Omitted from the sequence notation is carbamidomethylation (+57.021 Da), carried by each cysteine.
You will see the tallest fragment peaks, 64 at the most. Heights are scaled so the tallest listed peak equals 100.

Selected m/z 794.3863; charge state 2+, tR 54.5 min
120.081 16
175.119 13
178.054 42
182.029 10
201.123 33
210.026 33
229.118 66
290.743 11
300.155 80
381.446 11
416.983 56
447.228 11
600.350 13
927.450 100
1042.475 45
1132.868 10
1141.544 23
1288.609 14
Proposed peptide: DLAFVDPDDNTPLR [99%]
Monoisotopic mass: 1586.7577 Da; Backbone bonds with an ion: 7 of 13; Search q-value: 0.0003
Peaks accounted for:
927.45 y8+
300.16 b3+
229.12 b2+
1042.48 y9+
201.12 a2+
1141.54 y10+
120.08 immonium F
1288.61 y11+
175.12 y1+
600.35 y5+
447.23 b4+

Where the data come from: The digestion used trypsin. Which instrument and fragmentation? Q Exactive and HCD.